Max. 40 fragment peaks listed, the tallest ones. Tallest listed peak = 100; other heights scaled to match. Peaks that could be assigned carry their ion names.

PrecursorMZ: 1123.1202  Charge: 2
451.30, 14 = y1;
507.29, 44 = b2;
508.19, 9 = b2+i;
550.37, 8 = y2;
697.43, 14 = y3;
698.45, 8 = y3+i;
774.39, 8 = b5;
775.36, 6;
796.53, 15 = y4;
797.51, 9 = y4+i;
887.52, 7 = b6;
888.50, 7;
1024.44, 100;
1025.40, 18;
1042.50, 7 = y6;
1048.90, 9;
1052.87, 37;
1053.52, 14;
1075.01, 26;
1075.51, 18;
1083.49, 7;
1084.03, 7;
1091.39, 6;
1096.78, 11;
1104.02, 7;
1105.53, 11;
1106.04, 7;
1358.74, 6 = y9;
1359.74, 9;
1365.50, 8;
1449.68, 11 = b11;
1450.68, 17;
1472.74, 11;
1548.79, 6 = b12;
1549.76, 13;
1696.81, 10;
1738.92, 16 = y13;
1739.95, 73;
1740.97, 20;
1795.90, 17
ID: (tmtpro)-SDPGLLTNTMDVFVK(tmtpro)
Assignment confidence: very high, 99%
Mods: a TMTpro tag on the N-terminus and a TMTpro tag on K15; Theoretical neutral mass: 2244.2321 Da; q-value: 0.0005; Organism: Homo sapiens; Observed mass: 2244.226 Da; Order not shown by the fragments: S1-D2, P3-L5, T7-T9, M10-D11

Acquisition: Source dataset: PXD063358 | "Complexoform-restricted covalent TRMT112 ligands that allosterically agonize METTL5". The analysed material came from Homo sapiens. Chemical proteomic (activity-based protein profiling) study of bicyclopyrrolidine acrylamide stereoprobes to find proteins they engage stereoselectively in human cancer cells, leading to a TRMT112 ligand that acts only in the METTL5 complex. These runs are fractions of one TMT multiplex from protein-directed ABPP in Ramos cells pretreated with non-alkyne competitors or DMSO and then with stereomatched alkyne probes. Experimental condition: strain: Ramos; material: cells; extract: streptavidin enrichment of probe-labelled proteins (protein-directed ABPP); method: TMT multiplex, MS3, Orbitrap; multiplexed conditions: DMSO or competitors FWG-1A, FWG-1B, FWG-2A, FWG-2B (50 µM, 3 h) followed by alkyne probes FWG-3A, FWG-3B, FWG-4A, FWG-4B (10 µM, 1 h); fraction: 08. Digestion of the proteins employed trypsin. Peptide fragmentation: CID. Fragment masses are of low resolution, good to about 0.5 m/z.